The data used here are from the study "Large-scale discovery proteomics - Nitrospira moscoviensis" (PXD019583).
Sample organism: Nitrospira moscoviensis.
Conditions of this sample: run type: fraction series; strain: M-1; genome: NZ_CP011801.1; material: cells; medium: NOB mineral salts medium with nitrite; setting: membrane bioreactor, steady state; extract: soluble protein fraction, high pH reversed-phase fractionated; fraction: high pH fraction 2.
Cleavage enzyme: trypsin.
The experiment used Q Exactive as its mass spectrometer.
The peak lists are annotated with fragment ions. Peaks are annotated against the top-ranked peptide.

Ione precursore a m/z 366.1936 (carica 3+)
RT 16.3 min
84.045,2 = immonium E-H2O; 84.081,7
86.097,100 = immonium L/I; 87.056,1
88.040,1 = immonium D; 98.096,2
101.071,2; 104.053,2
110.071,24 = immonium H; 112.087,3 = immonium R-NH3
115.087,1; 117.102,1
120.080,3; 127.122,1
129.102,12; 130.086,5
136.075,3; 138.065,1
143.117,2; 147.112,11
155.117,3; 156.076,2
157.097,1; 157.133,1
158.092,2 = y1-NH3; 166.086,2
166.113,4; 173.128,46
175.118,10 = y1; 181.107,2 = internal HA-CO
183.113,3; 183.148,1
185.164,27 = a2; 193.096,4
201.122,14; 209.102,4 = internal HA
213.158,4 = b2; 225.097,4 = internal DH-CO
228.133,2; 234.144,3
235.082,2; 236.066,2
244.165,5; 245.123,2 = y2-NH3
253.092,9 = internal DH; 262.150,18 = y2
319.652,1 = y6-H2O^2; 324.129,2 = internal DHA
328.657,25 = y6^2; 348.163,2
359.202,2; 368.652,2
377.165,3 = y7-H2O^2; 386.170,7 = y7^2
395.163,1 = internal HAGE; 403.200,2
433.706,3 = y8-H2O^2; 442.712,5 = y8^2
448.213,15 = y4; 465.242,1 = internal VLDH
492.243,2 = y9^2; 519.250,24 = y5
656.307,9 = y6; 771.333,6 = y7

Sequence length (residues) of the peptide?
It contains 10 residues.

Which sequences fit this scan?
1) IVLDHAGESR, 99%

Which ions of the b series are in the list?
b2.